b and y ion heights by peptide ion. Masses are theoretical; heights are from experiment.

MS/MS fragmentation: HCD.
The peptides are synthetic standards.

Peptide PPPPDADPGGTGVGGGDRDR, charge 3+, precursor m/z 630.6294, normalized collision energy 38
1200.572=3 = y13
1158.543=1 = b13
896.914=1 = y19^2
888.428=1 = y9
848.388=7 = y18^2
800.871=3 = b18^2
799.861=14 = y17^2
751.335=6 = y16^2
732.338=2 = y7
693.821=7 = y15^2
690.309=4 = b7
675.317=1 = y6
658.303=3 = y14^2
600.789=100 = y13^2
561.274=1 = y4
552.263=3 = y12^2
523.752=2 = y11^2
504.245=1 = b5
495.242=1 = y10^2
446.247=3 = y3
444.718=1 = y9^2
416.207=1 = y8^2
366.673=1 = y7^2
338.162=1 = y6^2
290.146=2 = y2
223.627=4 = y3^2
195.113=6 = b2
175.119=12 = y1

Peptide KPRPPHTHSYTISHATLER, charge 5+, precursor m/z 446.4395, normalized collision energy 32
1277.648=2 = y11
1190.616=1 = y10
1027.553=3 = y9
926.505=3 = y8
813.421=23 = y7
758.381=2 = y13^2
751.897=2 = b13^2
726.389=23 = y6
713.421=2 = b6
708.381=7 = b12^2
707.857=5 = y12^2
668.345=5 = y17^3
651.839=5 = b11^2
642.343=9 = b17^3
639.328=15 = y11^2
616.311=5 = y16^3
601.315=2 = b10^2
595.812=7 = y10^2
589.330=100 = y5
519.783=5 = b9^2
518.293=79 = y4
514.280=22 = y9^2
505.923=5 = y13^3
501.600=1 = b13^3
476.267=7 = b8^2
472.241=6 = y12^3
463.756=7 = y8^2
417.246=22 = y3
407.214=20 = y7^2
363.698=36 = y6^2
346.858=2 = b9^3
317.847=2 = b8^3
304.162=9 = y2
209.126=1 = y3^2
175.119=31 = y1

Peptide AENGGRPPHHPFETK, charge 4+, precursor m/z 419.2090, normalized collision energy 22
916.438=1 = b9
758.383=1 = y6
737.371=1 = y13^2
680.349=7 = y12^2
651.839=2 = y11^2
623.328=1 = y10^2
621.324=16 = y5
545.277=2 = y9^2
534.931=16 = y14^3
527.252=4 = b10^2
491.916=100 = y13^3
476.225=1 = b13^3
458.723=1 = b9^2
453.902=15 = y12^3
434.895=2 = y11^3
379.695=9 = y6^2
377.203=1 = y3
315.130=1 = b3
311.166=9 = y5^2
248.160=10 = y2
201.087=23 = b2
147.113=2 = y1

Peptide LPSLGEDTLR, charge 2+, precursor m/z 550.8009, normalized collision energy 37
987.511=20 = y9
890.458=100 = y8
813.399=1 = b8
803.426=45 = y7
712.351=1 = b7
690.342=70 = y6
633.320=8 = y5
504.278=12 = y4
494.259=29 = y9^2
468.282=1 = b5
411.260=1 = b4
402.217=1 = y7^2
389.251=23 = y3
298.176=11 = b3
288.203=2 = y2
211.144=11 = b2
175.119=14 = y1

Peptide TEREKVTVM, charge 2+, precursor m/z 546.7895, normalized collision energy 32
943.521=13 = b8
862.482=4 = y7
844.452=49 = b7
743.405=100 = b6
644.336=60 = b5
516.241=13 = b4
496.266=2 = y8^2
472.264=70 = b8^2
431.744=9 = y7^2
422.730=54 = b7^2
387.199=9 = b3
372.206=28 = b6^2
350.174=3 = y3
322.672=8 = b5^2
249.127=50 = y2
231.098=12 = b2
150.058=46 = y1

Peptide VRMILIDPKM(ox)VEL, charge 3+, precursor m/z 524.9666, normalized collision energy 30
1066.644=21 = b9
841.496=88 = b7
732.396=31 = y6
726.469=29 = b6
721.399=19 = b12^2
656.878=16 = b11^2
613.385=100 = b5
607.343=16 = b10^2
500.301=47 = b4
366.702=17 = y6^2
363.738=10 = b6^2
132.102=95 = y1

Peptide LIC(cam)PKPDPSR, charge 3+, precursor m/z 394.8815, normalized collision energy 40
796.431=9 = y7
699.378=5 = y6
571.283=35 = y5
478.735=3 = y8^2
474.231=2 = y4
359.204=100 = y3
350.193=3 = y6^2
286.145=2 = y5^2
262.151=2 = y2
175.119=24 = y1

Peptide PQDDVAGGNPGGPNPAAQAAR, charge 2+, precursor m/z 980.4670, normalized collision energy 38
1734.815=6 = y19
1619.788=4 = y18
1504.761=8 = y17
1405.693=36 = y16
1334.656=39 = y15
1277.635=14 = y14
1220.613=9 = y13
1106.570=100 = y12
1065.460=1 = b12
1009.517=13 = y11
952.496=18 = y10
895.474=15 = y9
854.364=5 = b9
798.422=2 = y8
740.321=2 = b8
684.379=29 = y7
683.299=1 = b7
626.278=5 = b6
587.326=3 = y6
555.241=10 = b5
553.789=4 = y12^2
516.289=11 = y5
456.173=70 = b4
445.252=9 = y4
341.146=33 = b3
317.193=8 = y3
246.156=4 = y2
226.119=38 = b2
175.119=13 = y1

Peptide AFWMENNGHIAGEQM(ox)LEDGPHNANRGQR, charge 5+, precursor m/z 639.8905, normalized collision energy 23
931.084=13 = y25^3
887.404=45 = y24^3
869.906=6 = y15^2
844.390=24 = y23^3
806.376=30 = y22^3
805.876=27 = y14^2
793.346=7 = b14^2
732.359=86 = y13^2
703.668=5 = y19^3
675.817=94 = y12^2
665.275=18 = b5
642.294=22 = y17^3
623.287=9 = y16^3
611.295=81 = y11^2
580.273=21 = y15^3
553.782=73 = y10^2
537.587=18 = y14^3
536.233=6 = b4
525.271=13 = y9^2
488.575=10 = y13^3
408.215=6 = y7^2
407.866=10 = y11^3
405.192=52 = b3
369.524=30 = y10^3
219.113=100 = b2
175.119=8 = y1

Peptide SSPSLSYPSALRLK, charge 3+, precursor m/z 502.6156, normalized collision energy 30
1234.715=4 = y11
1147.683=7 = y10
1034.599=19 = y9
947.567=16 = y8
784.504=100 = y7
687.451=41 = y6
666.388=47 = y12^2
617.861=40 = y11^2
600.419=25 = y5
574.345=15 = y10^2
529.382=20 = y4
517.803=9 = y9^2
474.287=11 = y8^2
416.298=7 = y3
392.756=59 = y7^2
260.197=4 = y2
175.071=32 = b2
147.113=15 = y1